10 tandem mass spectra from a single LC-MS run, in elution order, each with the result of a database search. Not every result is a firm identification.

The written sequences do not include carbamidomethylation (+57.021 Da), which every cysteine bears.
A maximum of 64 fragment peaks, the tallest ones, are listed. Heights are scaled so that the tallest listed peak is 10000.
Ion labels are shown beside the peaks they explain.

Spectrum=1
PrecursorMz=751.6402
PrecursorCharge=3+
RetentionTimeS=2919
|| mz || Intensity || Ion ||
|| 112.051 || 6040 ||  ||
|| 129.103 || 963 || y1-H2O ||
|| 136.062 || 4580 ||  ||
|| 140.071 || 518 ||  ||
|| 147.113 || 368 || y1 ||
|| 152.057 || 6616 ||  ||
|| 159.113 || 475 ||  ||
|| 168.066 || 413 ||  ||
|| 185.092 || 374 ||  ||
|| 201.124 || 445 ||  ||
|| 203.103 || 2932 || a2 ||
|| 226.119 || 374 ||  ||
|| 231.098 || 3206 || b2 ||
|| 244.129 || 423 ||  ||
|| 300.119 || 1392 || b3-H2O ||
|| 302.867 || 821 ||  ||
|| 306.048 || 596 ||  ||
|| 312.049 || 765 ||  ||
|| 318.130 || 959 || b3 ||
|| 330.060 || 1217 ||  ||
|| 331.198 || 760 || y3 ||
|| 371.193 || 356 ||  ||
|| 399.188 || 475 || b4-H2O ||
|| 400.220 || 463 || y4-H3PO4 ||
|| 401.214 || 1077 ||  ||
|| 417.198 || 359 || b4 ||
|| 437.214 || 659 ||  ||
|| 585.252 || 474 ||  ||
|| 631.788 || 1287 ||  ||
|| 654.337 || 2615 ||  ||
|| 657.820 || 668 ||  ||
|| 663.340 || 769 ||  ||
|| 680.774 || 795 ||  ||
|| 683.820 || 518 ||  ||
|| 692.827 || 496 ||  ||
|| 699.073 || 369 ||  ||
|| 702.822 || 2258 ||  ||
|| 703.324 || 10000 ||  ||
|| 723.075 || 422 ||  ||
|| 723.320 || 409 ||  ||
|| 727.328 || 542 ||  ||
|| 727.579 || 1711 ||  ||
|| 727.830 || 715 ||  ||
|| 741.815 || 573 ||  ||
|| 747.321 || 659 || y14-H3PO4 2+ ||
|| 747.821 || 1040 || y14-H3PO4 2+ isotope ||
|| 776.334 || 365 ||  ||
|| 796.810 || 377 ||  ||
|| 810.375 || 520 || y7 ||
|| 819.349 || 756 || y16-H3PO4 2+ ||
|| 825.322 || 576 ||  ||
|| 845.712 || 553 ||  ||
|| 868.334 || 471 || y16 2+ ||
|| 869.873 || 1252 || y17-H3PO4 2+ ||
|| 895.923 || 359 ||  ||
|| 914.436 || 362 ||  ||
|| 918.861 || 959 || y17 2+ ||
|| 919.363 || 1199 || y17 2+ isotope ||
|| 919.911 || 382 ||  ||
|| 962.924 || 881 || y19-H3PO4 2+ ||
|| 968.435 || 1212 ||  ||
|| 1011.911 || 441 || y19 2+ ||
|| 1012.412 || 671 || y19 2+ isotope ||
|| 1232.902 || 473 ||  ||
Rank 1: TESVTSGPM[Oxidation]SPEGS[Phospho]PSKS[Phospho]PSK (50%); TESVTSGPM[Oxidation]S[Phospho]PEGSPSKS[Phospho]PSK (35%)
Localization is not certain.
From protein: Beta-adducin (ADD2, P35612)

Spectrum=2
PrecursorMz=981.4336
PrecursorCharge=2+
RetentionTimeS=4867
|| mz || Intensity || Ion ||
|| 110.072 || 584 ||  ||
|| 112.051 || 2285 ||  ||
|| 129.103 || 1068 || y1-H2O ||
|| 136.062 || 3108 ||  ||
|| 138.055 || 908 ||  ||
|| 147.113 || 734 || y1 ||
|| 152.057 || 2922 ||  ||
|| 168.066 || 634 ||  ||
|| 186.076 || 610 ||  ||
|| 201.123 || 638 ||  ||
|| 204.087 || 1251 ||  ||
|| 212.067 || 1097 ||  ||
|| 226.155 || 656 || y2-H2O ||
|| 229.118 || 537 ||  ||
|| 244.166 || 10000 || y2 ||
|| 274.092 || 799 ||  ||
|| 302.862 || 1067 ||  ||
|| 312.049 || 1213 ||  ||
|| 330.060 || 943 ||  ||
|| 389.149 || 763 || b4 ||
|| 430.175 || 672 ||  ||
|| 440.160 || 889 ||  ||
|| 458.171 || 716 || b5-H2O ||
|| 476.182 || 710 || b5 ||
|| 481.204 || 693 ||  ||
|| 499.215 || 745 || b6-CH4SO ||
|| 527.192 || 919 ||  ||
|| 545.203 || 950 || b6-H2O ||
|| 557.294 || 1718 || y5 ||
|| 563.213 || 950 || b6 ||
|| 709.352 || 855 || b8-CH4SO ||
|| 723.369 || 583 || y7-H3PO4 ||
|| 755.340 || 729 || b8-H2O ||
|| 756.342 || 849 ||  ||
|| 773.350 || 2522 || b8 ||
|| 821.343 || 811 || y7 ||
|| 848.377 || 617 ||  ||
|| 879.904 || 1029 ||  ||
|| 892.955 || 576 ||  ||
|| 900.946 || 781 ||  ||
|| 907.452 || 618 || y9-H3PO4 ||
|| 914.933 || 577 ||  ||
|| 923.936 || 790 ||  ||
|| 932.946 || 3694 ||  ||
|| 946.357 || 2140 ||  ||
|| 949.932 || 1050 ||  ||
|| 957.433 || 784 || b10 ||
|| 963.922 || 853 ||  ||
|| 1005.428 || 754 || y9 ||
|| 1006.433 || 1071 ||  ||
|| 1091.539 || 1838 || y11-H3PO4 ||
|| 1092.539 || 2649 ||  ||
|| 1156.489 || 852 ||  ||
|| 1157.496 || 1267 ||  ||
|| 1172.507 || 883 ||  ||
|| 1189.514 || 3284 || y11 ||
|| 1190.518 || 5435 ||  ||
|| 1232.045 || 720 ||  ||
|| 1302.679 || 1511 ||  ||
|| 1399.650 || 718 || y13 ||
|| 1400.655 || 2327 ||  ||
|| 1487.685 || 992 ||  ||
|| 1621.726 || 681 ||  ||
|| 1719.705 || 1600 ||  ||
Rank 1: M[Oxidation]GPSSSPIPSPSPS[Phospho]PTDPK (95%)
Modifications: oxidation on M1 and phosphorylation on S14
Chemical formula: C80H129N20O33PS
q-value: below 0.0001
From protein: Protein kinase C gamma type (PRKCG, P05129)
Residues the ladder does not order: M1-S4, P7-I8, P9-S10, P11-S12, P13-S14, P15-D17

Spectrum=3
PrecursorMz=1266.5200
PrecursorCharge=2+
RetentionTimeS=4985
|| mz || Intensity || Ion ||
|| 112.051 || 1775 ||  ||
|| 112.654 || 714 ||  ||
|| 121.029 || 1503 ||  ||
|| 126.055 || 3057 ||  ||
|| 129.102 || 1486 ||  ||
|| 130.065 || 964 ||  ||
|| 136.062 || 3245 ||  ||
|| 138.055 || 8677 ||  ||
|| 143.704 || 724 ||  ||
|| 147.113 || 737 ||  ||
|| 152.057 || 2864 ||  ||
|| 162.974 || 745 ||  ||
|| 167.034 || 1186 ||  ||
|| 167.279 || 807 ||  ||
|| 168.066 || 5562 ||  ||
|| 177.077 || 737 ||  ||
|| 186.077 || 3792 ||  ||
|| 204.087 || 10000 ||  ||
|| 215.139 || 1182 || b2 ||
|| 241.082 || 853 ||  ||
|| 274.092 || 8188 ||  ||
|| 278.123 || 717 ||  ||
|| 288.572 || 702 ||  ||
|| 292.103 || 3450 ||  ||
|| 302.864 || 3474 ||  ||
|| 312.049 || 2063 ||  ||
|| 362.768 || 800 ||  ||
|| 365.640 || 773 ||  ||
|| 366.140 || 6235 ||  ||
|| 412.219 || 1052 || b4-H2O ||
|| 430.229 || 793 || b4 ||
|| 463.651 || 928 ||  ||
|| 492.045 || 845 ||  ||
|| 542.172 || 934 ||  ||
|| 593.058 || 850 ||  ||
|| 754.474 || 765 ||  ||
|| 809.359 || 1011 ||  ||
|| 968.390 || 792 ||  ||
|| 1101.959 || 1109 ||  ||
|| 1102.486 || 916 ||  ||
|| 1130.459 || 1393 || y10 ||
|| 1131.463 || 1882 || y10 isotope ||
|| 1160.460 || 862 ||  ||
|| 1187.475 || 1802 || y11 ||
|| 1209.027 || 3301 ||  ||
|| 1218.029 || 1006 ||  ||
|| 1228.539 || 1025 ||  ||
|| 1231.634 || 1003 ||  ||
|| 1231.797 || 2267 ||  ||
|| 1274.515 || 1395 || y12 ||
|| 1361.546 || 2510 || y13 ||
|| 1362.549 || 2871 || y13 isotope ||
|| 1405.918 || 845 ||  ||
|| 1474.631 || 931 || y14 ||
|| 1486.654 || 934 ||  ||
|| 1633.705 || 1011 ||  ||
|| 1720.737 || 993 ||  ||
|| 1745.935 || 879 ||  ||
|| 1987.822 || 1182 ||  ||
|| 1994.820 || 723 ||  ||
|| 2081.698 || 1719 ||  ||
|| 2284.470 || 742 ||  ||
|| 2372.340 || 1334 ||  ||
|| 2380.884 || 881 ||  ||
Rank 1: TLSQSSES[Phospho]GTLSSGPPGHTM[Oxidation]EVSC (30%); TLSQSSESGT[Phospho]LSSGPPGHTM[Oxidation]EVSC (25%); TLSQS[Phospho]SESGTLSSGPPGHTM[Oxidation]EVSC (15%); TLSQSS[Phospho]ESGTLSSGPPGHTM[Oxidation]EVSC (15%)
Localization is not certain.
From protein: Protein NDRG2 (NDRG2, Q9UN36)

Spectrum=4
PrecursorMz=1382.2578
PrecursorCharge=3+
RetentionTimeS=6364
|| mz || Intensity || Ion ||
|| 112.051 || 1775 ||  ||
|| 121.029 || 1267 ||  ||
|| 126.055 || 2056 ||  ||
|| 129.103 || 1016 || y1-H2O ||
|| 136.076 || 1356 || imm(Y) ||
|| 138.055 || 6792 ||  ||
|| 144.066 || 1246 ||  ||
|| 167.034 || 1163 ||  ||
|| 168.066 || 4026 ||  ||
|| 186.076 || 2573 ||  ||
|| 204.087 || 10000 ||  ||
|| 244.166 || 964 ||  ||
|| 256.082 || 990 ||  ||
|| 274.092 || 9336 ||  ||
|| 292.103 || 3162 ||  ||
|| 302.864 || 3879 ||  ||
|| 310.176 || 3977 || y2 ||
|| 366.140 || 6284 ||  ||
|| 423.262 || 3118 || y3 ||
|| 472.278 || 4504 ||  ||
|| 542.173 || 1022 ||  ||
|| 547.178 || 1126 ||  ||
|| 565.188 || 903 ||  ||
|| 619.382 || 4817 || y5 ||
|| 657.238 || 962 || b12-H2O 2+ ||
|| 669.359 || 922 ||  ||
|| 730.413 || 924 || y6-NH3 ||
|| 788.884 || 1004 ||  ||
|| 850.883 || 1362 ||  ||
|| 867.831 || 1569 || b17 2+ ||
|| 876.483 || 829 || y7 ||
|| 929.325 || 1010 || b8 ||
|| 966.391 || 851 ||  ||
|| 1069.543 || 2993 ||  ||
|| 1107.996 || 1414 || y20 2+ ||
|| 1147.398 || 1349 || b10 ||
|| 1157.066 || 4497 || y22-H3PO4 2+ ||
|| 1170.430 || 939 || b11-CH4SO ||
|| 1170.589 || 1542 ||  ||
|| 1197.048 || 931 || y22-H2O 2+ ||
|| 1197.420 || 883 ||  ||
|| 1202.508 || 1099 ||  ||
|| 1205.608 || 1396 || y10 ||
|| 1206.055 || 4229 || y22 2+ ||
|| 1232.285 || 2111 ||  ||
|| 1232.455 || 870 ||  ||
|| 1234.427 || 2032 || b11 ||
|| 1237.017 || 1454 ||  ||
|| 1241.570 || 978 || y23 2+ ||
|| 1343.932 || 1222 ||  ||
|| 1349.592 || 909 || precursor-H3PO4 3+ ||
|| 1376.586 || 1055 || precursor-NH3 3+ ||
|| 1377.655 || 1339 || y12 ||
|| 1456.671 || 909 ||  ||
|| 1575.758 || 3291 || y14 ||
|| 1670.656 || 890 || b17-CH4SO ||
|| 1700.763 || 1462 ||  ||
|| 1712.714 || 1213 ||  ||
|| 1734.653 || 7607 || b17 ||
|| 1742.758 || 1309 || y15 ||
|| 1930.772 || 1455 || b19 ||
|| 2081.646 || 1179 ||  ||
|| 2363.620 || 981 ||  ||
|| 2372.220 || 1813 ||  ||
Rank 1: ICDGHGCEAM[Oxidation]SPSSSAAPVSSGLQS[Phospho]PTGDDVDEQPVIYK (90%)
Modifications: oxidation on M10 and phosphorylation on S25
Chemical formula: C167H263N46O69PS3
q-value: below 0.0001
From protein: Ankyrin-2 (ANK2, Q01484)
Residues the ladder does not order: I1-E8, A9-M10, P12-A16, P18-V19, S20-Q24, P26-T27, G28-D29, D30-D32, E33-Q34, P35-V36, Y38-K39

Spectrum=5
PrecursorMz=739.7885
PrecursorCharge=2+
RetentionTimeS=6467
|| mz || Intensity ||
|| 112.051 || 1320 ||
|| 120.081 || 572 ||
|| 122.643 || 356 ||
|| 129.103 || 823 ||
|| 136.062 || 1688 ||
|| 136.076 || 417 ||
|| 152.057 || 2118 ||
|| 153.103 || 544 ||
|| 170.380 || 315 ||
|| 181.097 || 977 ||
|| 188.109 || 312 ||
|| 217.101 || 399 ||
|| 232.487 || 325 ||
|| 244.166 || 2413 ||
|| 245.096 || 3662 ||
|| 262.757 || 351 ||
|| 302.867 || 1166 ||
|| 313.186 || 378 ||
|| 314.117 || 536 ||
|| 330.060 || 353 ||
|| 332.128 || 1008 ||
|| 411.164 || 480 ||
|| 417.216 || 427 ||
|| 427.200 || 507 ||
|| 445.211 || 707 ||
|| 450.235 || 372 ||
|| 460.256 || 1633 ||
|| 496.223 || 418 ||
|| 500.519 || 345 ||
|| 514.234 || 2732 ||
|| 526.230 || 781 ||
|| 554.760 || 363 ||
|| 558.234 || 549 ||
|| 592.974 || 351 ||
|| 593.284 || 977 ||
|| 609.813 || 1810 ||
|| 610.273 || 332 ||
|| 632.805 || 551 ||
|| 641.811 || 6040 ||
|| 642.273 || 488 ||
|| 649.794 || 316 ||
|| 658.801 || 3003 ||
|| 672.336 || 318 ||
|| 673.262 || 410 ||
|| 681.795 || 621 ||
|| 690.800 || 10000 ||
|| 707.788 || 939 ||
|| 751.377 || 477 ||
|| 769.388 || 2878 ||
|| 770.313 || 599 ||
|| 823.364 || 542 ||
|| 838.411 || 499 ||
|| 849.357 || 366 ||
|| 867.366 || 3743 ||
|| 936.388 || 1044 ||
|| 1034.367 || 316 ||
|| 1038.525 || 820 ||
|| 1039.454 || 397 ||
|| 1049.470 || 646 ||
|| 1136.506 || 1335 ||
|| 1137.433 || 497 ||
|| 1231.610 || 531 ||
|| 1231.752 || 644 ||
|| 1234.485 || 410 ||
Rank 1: unidentified

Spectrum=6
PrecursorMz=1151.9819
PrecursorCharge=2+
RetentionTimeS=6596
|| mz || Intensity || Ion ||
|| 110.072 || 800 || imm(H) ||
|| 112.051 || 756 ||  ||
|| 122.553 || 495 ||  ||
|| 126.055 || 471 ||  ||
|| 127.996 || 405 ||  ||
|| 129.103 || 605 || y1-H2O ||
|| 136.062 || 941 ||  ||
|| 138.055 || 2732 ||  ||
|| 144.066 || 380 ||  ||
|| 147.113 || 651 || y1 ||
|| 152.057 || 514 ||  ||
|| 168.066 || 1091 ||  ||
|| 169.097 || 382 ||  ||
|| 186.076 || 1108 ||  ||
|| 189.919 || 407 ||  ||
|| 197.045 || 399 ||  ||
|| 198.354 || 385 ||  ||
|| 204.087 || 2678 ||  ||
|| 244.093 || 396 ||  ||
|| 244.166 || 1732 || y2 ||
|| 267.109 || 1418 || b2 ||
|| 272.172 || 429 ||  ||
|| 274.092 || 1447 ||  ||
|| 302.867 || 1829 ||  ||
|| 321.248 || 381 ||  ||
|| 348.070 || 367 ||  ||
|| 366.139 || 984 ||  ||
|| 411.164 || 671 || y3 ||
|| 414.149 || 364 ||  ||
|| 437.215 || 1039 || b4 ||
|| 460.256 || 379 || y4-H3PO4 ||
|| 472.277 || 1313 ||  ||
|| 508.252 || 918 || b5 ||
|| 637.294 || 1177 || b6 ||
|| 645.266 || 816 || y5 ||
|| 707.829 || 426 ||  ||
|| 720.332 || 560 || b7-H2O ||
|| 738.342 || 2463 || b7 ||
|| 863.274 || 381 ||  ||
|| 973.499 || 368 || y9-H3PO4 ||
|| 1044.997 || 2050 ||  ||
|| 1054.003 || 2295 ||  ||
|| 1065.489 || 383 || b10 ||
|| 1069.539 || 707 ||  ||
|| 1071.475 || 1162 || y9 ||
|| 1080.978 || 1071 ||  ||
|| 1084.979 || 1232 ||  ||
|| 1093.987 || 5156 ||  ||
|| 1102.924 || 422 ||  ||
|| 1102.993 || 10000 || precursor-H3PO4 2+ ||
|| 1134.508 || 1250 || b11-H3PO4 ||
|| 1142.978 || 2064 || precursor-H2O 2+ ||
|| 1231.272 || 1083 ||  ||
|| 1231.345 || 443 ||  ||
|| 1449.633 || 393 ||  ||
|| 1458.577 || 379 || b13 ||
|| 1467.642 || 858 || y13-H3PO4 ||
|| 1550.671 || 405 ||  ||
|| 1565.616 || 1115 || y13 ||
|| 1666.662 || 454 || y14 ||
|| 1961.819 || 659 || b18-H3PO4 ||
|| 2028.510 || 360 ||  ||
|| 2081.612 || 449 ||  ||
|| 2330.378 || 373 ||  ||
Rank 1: HEGLAETPETS[Phospho]PESLSFS[Phospho]PK (98%)
Modifications: phosphorylation on S11 and phosphorylation on S18
Chemical formula: C93H145N23O41P2
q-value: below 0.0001
From protein: Ankyrin-2 (ANK2, Q01484)
Residues the ladder does not order: H1-E2, G3-L4, P8-T10, P12-E13, S14-L15, S16-F17

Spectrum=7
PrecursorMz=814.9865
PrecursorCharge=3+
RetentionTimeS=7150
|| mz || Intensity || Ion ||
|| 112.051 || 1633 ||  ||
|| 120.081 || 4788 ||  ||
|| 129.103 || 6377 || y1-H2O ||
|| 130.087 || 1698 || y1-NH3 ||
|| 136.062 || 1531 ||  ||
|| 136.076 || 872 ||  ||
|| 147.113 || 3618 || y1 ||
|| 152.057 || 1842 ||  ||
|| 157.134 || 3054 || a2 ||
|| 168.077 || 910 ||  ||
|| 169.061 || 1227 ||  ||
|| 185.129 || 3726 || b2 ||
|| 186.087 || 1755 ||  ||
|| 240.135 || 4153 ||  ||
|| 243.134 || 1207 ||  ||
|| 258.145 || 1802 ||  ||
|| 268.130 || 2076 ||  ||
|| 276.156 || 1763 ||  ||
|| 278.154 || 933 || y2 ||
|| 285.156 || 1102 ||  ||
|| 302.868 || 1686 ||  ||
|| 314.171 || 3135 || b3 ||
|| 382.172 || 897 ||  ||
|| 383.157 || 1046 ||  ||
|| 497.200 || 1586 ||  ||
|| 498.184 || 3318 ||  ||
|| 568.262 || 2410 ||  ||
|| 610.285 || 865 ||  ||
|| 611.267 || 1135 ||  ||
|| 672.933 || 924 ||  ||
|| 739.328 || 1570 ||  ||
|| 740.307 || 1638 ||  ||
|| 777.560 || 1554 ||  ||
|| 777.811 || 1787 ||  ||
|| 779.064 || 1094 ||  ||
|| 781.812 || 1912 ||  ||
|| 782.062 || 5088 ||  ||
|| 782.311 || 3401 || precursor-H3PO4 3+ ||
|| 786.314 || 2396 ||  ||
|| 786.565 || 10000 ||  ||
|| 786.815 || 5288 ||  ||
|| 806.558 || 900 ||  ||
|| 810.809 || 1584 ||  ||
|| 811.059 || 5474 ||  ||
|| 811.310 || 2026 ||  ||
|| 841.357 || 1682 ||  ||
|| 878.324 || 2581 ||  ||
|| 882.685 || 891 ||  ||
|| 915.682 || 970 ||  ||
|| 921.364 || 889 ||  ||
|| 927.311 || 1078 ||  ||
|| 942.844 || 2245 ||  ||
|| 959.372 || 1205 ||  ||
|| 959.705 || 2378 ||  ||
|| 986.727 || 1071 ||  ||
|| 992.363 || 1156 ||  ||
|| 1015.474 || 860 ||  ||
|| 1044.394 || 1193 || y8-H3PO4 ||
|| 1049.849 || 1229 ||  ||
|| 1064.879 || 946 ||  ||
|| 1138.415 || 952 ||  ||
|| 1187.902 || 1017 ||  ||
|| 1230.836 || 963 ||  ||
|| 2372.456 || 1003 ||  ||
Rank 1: IAELEEEQSQGST[Phospho]TNS[Phospho]DWMK (30%); IAELEEEQSQGSTT[Phospho]NS[Phospho]DWMK (20%); IAELEEEQSQGS[Phospho]TTNS[Phospho]DWMK (20%); IAELEEEQSQGST[Phospho]T[Phospho]NSDWMK (5%)
Localization is not certain.

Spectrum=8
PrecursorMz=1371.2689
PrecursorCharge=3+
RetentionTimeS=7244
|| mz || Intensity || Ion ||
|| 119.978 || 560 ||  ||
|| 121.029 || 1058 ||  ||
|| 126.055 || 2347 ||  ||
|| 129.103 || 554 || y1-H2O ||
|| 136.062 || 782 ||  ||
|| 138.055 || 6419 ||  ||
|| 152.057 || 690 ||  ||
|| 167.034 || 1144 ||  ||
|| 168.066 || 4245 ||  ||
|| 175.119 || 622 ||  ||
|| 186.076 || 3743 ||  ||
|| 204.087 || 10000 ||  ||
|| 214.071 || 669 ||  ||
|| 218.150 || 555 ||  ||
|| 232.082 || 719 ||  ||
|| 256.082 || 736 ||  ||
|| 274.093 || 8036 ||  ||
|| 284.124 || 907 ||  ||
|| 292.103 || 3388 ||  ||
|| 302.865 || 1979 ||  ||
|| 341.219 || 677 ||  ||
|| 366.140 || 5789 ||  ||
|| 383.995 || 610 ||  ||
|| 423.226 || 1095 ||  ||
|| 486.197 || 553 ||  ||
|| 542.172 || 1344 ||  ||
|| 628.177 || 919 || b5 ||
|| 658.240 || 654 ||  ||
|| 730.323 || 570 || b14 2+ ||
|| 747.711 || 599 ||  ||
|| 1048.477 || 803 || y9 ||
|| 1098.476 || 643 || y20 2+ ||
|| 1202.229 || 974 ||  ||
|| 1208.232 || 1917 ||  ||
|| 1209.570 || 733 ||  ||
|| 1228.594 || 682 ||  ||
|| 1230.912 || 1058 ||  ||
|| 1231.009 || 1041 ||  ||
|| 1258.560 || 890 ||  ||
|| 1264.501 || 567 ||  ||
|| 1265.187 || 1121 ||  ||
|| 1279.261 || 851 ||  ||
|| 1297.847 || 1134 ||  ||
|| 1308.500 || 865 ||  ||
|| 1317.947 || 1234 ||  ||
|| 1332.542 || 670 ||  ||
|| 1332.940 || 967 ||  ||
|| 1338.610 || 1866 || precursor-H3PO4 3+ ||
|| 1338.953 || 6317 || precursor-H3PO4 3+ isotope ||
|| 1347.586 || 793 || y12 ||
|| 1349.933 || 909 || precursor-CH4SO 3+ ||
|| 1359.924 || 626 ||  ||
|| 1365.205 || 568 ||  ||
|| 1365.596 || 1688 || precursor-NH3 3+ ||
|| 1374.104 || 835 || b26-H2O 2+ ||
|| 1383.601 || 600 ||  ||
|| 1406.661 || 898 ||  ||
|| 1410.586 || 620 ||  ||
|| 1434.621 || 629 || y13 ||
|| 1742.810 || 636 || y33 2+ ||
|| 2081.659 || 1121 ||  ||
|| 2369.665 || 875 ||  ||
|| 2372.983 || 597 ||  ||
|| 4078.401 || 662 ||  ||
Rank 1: [Gln->pyro-Glu]-QS[Phospho]PDHPTVGAGVLHITENGPTEVDYSPSDM[Oxidation]QDSSLSHK (60%)

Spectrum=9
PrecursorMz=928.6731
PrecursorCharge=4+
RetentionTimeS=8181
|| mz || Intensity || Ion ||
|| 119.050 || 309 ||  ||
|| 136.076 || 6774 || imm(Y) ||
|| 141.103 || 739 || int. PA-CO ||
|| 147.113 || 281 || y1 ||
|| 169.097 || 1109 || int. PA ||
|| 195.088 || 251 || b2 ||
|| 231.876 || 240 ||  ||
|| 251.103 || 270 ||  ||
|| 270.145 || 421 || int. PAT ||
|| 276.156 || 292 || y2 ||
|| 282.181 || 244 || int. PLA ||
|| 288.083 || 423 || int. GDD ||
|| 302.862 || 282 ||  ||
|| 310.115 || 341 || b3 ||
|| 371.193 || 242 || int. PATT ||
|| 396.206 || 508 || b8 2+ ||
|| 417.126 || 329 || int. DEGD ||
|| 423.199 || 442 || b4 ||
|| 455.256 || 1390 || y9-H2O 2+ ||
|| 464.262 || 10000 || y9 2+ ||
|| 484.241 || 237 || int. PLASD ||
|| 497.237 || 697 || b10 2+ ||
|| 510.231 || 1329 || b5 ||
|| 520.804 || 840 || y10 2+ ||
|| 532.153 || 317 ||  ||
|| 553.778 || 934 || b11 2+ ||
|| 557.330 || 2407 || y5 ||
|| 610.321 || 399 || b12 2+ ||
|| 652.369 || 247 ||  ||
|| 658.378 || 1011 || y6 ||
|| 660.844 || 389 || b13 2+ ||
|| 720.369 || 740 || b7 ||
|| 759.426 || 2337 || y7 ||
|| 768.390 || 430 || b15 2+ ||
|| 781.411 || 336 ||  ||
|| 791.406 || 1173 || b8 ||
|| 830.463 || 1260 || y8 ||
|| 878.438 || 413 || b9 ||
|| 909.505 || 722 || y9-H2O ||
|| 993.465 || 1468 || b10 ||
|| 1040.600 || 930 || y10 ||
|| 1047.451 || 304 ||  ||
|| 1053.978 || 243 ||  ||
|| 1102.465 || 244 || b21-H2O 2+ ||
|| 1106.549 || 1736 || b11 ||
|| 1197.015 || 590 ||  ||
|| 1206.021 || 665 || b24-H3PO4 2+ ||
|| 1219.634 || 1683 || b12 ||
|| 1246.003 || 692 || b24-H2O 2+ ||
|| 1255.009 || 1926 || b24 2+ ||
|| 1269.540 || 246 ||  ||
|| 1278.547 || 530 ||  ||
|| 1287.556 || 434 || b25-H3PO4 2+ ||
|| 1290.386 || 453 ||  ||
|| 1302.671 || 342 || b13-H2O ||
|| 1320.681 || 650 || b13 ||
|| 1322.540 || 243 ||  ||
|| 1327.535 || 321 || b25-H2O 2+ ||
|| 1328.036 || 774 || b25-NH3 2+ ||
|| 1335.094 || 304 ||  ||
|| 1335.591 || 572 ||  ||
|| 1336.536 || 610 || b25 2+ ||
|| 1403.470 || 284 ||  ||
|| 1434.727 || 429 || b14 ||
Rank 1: GHDLSPLASDILTNTSGS[Phospho]MDEGDDYLPATTPALEK (50%); GHDLSPLASDILTNTS[Phospho]GSMDEGDDYLPATTPALEK (40%)
Localization is not certain.
From protein: Microtubule-associated protein 2 (MAP2, P11137)

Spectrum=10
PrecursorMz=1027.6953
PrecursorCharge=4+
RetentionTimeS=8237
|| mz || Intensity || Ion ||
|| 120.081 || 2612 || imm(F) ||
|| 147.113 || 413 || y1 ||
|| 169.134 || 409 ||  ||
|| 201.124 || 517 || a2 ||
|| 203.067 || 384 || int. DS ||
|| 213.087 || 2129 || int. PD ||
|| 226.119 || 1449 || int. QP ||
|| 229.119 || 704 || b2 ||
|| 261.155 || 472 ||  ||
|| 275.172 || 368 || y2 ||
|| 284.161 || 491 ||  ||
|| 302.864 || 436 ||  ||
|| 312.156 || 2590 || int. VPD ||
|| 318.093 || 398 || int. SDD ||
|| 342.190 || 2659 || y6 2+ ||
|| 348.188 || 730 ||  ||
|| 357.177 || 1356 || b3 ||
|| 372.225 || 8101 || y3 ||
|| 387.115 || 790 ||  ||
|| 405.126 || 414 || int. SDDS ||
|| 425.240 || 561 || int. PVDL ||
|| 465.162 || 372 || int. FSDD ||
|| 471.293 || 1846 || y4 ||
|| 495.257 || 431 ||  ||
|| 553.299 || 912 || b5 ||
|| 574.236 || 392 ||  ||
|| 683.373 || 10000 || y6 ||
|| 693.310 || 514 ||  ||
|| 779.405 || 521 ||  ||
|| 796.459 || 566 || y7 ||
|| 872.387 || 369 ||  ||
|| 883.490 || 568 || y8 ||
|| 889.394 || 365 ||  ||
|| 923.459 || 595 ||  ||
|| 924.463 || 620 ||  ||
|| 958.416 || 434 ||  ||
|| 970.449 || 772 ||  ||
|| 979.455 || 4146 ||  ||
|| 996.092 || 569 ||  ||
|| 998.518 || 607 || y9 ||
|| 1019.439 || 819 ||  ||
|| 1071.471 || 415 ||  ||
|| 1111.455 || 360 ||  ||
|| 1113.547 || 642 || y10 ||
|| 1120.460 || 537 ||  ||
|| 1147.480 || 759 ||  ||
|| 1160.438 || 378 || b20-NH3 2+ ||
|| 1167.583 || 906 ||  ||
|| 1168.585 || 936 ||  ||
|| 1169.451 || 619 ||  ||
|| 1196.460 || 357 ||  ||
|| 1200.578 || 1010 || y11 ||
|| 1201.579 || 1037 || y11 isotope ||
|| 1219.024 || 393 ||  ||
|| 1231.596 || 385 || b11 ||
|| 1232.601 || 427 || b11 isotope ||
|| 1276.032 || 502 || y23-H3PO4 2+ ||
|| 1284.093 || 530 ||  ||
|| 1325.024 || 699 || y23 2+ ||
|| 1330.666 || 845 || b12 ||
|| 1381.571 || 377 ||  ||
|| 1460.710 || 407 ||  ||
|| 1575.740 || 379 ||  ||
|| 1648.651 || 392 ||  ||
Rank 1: VEQPVPDHSELVEDSS[Phospho]PDS[Phospho]EPVDLFSDDSIPDVPQK (45%); VEQPVPDHSELVEDS[Phospho]S[Phospho]PDSEPVDLFSDDSIPDVPQK (40%); VEQPVPDHSELVEDS[Phospho]SPDS[Phospho]EPVDLFSDDSIPDVPQK (10%)
Localization is not certain.
From protein: Reticulon-4 (RTN4, Q9NQC3)

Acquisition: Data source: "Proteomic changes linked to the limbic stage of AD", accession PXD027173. Sample from Homo sapiens. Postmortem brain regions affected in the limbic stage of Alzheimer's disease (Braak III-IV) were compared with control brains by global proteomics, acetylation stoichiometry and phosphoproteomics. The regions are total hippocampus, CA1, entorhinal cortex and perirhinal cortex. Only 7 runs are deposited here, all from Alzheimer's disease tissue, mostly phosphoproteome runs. Experimental condition: material: brain tissue, entorhinal cortex; clinical group: Alzheimer's disease (Braak stage III-IV); extract: Fe(III)-IMAC phosphopeptide enrichment. Protein digestion was performed with trypsin. Run on Q Exactive HF, fragmented with HCD.